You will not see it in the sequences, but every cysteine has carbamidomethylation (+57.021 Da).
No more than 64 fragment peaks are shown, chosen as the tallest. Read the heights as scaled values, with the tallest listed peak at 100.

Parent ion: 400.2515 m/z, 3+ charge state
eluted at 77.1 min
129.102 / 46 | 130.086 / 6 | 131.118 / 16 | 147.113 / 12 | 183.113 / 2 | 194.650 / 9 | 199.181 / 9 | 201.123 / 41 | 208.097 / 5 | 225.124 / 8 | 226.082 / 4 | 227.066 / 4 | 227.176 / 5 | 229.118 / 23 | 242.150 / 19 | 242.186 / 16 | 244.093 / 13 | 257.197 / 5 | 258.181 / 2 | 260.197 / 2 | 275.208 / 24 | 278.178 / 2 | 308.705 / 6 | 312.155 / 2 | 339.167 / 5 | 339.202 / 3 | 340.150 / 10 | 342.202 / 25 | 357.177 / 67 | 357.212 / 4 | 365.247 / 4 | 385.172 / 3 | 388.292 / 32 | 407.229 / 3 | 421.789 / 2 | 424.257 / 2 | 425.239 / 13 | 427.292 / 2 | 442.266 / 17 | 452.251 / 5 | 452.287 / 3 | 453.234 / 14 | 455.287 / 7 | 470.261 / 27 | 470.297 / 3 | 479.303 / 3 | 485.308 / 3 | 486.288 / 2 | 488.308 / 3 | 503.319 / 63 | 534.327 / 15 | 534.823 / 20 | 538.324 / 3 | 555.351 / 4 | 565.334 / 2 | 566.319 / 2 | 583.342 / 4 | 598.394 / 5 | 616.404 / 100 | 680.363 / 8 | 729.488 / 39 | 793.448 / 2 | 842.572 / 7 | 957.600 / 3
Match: LQDLILDLKK [very likely]; else QLDLILDLKK [long shot]
PTMs: none
Monoisotopic mass: 1197.7333 Da
Share of listed intensity explained: 90%
Bond coverage: 8 of 9
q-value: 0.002
Protein: Structural maintenance of chromosomes protein 4 (SMC4, Q12267)
Position in protein: 610-619
Taxon: Saccharomyces cerevisiae
Precursor neutral mass: 1197.733 Da
Cleavage: one end was not made by the enzyme
Residues whose order the peaks leave open: L1-Q2
Fragment ions, taking the likeliest candidate: {"y1": 147.113, "y2": 275.208, "y3": 388.292, "y3²⁺": 194.650, "y4": 503.319, "y5": 616.404, "y5²⁺": 308.705, "y6": 729.488, "y6²⁺": 365.247, "y7": 842.572, "y7²⁺": 421.789, "y8": 957.600, "y8²⁺": 479.303, "b2": 242.150, "b3": 357.177, "b4": 470.261, "b5": 583.342, "y1-H2O": 129.102, "y1-NH3": 130.086, "y2-H2O": 257.197, "y2-NH3": 258.181, "y4-H2O": 485.308, "y4-NH3": 486.288, "y5-H2O": 598.394, "y8-H2O²⁺": 470.297, "y9-H2O²⁺": 534.327, "y9-NH3²⁺": 534.823, "b2-NH3": 225.124, "b3-H2O": 339.167, "b3-NH3": 340.150, "b4-H2O": 452.251, "b4-NH3": 453.234, "b5-H2O": 565.334, "b5-NH3": 566.319, "b7-H2O": 793.448, "a4": 442.266, "a5": 555.351, "internal-LI-CO": 199.181, "internal-DL-CO": 201.123, "internal-LI": 227.176, "internal-DL": 229.118, "internal-LK": 242.186, "internal-QD": 244.093, "internal-DLI": 342.202, "internal-DLK": 357.212, "internal-DLIL": 455.287}

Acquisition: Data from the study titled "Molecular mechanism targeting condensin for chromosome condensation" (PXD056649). The sample was sourced from Saccharomyces cerevisiae. Sample conditions: material: recombinant full-length Sgo1 with condensin holo-complex; treatment: BS3 crosslinking; extract: gel band, GluC then trypsin digest. Peptides were generated by digestion with trypsin. Tandem mass spectra were obtained on Orbitrap Fusion Lumos.